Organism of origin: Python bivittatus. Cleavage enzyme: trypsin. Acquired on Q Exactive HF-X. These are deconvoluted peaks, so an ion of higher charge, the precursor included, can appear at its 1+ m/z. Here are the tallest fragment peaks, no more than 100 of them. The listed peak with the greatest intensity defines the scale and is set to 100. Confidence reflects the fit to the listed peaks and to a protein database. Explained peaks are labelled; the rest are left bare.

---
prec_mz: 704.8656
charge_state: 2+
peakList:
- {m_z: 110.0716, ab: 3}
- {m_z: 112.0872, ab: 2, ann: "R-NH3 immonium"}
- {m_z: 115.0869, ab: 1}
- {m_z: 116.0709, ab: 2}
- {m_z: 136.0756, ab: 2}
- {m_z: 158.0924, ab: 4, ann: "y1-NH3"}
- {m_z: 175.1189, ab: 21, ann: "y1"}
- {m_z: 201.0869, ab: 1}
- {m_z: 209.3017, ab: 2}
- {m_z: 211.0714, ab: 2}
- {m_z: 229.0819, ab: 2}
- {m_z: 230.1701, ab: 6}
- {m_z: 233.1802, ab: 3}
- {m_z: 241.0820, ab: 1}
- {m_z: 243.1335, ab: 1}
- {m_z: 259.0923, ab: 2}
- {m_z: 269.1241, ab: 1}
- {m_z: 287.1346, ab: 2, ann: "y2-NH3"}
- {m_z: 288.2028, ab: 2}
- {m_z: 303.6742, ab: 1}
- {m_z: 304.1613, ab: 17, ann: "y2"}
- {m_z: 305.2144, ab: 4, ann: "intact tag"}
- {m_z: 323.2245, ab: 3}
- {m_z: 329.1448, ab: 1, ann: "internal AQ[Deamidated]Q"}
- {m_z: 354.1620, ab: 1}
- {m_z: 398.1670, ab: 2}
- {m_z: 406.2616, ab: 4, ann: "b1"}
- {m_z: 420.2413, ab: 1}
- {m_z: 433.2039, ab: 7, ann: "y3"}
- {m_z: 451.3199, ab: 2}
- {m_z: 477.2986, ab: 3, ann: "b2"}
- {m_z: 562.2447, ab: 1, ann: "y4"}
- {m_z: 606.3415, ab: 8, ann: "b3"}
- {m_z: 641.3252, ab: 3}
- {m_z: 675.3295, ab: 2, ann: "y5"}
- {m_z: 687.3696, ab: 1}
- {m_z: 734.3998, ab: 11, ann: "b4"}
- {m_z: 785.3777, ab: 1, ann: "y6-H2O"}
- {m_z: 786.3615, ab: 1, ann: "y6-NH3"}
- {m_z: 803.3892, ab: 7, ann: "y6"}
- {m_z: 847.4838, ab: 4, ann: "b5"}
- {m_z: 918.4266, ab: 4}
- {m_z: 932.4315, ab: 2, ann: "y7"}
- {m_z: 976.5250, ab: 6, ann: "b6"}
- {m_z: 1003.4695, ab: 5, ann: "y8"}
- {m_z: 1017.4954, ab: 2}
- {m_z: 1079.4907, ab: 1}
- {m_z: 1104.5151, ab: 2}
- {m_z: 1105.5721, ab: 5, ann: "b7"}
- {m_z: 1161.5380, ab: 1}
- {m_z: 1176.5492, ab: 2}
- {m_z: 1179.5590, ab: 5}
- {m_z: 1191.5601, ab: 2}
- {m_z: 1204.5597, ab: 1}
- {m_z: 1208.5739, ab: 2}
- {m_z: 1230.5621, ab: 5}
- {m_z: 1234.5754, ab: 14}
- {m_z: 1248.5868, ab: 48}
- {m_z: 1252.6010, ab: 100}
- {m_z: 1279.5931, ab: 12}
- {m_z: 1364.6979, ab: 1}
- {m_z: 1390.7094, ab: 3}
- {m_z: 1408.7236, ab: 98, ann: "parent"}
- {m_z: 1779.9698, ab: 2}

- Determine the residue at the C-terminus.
  Residue: arginine (R).

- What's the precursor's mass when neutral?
  It comes to 1407.717 Da, via (m/z − 1.00728) × 2.

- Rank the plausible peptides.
  [TMTpro]-TAQ[Deamidated]QLEEER
ID confidence: high, 99%